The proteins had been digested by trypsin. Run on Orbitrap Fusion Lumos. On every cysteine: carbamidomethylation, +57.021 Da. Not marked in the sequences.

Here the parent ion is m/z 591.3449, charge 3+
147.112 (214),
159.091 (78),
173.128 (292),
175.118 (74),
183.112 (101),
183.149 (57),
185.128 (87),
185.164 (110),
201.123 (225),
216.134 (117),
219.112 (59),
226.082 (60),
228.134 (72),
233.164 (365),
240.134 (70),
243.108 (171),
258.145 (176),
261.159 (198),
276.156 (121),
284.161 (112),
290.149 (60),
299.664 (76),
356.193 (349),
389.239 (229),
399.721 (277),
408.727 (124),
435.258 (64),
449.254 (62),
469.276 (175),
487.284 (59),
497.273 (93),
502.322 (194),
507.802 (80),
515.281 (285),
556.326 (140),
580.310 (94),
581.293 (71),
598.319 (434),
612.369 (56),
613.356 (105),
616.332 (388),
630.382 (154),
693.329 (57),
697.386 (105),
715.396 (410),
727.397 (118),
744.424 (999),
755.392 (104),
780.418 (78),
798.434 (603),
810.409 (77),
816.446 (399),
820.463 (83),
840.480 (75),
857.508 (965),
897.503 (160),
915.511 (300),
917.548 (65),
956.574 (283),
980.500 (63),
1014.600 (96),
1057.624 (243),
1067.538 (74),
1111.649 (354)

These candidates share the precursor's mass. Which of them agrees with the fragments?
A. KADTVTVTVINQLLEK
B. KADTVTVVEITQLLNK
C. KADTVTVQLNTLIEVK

Answer A: KADTVTVTVINQLLEK. b and y ions matched in the spectrum: 16 for A, 7 for B and 6 for C.

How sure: very strong
Fragment annotation:
- 744.424: y6
- 857.508: y7
- 798.434: b8-H2O
- 598.319: b6-H2O
- 715.396: b7
- 816.446: b8
- 616.332: b6
- 356.193: int. INQ
- 915.511: b9
- 173.128: int. TV-CO
- 515.281: b5
- 956.574: y8
- 399.721: b8-H2O++
- 1057.624: y9
- 389.239: y3
- 201.123: int. TV
- 147.112: y1
- 502.322: y4
- 258.145: b5++
- 469.276: int. INQL
- 243.108: int. NQ
- 897.503: b9-H2O
- 630.382: y5
- 408.727: b8++
- 276.156: y2
- 727.397: y6-NH3
- 697.386: b7-H2O
- 613.356: y5-NH3
- 183.112: b2-NH3
- 497.273: b5-H2O
- 299.664: b6-H2O++
- 840.480: y7-NH3
- 228.134: int. IN
- 449.254: b9-H2O++
- 487.284: a5
- 612.369: y5-H2O